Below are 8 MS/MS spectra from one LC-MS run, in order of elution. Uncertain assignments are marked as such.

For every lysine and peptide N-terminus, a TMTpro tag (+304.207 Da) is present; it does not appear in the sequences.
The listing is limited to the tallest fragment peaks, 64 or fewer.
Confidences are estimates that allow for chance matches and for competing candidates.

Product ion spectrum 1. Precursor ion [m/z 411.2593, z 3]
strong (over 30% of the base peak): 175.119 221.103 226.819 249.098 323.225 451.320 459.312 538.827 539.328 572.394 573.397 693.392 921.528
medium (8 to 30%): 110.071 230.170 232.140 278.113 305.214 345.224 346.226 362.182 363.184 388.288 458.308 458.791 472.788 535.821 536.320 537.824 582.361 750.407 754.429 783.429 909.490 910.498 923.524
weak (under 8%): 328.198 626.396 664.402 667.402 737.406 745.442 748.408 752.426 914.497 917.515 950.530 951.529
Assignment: no reliable match

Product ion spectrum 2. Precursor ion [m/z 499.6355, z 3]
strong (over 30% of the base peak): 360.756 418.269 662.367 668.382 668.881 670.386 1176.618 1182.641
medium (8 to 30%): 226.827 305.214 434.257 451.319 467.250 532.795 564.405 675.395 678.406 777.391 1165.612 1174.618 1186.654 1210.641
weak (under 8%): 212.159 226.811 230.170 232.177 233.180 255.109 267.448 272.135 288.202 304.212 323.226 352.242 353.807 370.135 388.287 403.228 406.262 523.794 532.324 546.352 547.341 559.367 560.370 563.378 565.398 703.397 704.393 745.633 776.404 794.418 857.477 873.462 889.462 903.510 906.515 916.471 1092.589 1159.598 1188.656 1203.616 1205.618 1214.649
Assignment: ELDDRLK
Confidence in the match: fairly high
Modifications: only the fixed ones
Share of listed intensity explained: 37%
Order not fixed by the main ion series: none
Peak identities: intact tag 305.214; y3-NH3(2+) 352.242; y3(2+) 360.756; a1 406.262; y4(2+) 418.269; b1 434.257; y1 451.319; b5(2+) 467.250; b6(2+) 523.794; y6(2+) 532.324; b2 547.341; y2 564.405; b3 662.367; b4 777.391; b5-NH3 916.471

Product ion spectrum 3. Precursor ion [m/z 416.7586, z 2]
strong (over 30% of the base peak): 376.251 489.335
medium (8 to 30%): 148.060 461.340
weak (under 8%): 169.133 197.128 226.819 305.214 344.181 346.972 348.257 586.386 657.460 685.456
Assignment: unknown

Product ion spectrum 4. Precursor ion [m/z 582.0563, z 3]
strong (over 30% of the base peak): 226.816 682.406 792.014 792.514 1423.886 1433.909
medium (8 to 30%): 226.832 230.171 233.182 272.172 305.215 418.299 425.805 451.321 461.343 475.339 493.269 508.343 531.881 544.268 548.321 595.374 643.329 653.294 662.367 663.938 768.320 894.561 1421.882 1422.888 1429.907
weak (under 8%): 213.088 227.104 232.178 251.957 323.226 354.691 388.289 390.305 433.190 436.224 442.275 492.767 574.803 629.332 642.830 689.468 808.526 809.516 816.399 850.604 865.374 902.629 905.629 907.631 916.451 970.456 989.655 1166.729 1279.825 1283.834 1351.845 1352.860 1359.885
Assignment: LKVLSSGK
Confidence in the match: high
Modifications: only the fixed ones
Share of listed intensity explained: 23%
Order not fixed by the main ion series: none
Peak identities: intact tag 305.215; a1 390.305; b1 418.299; b2(2+) 425.805; y1 451.321; b3(2+) 475.339; y2 508.343; b4(2+) 531.881; y3 595.374; y7(2+) 663.938; y4 682.406; b2 850.604; y6 894.561

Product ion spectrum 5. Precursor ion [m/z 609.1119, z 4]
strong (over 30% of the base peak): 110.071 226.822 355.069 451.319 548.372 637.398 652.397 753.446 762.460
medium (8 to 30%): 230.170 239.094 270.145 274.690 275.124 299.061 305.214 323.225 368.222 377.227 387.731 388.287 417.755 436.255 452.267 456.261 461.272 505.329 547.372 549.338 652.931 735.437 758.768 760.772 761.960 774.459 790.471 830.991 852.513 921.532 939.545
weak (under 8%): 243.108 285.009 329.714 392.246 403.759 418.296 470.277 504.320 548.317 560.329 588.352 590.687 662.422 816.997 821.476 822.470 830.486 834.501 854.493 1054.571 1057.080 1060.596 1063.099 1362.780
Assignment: SISEISDGRLKGMK
Confidence in the match: low
Peak identities: intact tag 305.214; b1 392.246; y1 451.319; b2 505.329; y6-NH3(2+) 662.422; b5 834.501; b6 921.532; b10 1362.780
Probably mixed in: SLFTVSVGGQPK, 3+, precursor 610.03. Ions: y2 548.372; b3 652.397; b4 753.446; b5 852.513; b6 939.545

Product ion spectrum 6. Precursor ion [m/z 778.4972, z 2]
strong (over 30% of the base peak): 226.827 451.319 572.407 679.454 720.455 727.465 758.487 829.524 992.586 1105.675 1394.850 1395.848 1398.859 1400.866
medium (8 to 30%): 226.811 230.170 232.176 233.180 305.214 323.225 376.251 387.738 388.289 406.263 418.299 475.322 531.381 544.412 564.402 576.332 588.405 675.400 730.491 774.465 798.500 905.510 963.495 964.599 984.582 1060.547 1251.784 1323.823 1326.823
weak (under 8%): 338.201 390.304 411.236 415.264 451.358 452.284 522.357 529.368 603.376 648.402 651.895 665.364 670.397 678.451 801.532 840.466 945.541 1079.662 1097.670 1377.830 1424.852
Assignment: no reliable match

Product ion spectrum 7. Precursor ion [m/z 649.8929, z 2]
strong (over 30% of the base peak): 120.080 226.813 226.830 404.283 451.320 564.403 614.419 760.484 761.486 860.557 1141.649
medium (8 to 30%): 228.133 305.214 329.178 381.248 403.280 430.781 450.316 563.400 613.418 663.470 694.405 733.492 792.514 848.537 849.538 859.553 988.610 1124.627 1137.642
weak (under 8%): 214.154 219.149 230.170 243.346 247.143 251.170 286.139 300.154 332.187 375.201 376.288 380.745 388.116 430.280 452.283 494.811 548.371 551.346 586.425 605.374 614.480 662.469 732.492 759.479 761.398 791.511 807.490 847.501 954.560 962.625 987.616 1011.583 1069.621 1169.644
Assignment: FLEIFGLR
Confidence in the match: low
Peak identities: F immonium 120.080; intact tag 305.214; b1 452.283; y5 605.374; b3 694.405; b4 807.490; y7 847.501; b5 954.560; b6 1011.583
Probably mixed in: VPLFVQIGEVIK, 3+, precursor 650.75. Ions: y1 451.320; y2 564.403; b3 614.419; y3 663.470; b4 761.486; y4 792.514; y5 849.538; b5 860.557; b6 988.610

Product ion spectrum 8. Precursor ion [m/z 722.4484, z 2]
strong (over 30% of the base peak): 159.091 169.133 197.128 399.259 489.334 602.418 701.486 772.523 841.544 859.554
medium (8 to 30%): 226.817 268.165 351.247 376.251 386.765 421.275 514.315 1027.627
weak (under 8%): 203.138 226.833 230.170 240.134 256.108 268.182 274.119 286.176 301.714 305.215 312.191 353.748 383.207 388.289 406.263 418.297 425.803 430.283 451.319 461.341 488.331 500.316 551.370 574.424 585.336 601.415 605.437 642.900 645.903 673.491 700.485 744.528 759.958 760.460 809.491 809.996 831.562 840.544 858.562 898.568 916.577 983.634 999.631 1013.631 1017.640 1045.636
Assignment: ALLVASWPVAL
Confidence in the match: high
Modifications: only the fixed ones
Share of listed intensity explained: 80%
Order not fixed by the main ion series: P8-V9, A10-L11
Peak identities: W immonium 159.091; PV-CO internal 169.133; PV internal 197.128; y2 203.138; SW-H2O internal 256.108; PVA internal 268.165; SW internal 274.119; intact tag 305.215; b1 376.251; WPV internal 383.207; y4 399.259; a2 461.341; b2 489.334; a3 574.424; y5 585.336; b3 602.418; a4 673.491; b4 701.486; a5 744.528; b5 772.523; a6 831.562; b6-H2O 841.544; b6 859.554; a7 1017.640; b7-H2O 1027.627; b7 1045.636

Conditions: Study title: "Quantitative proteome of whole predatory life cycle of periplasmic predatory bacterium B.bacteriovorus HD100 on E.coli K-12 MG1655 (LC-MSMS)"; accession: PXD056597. The sample was taken from Bdellovibrio bacteriovorus HD100. Protease used: trypsin. The measurements were made on Orbitrap Fusion Lumos.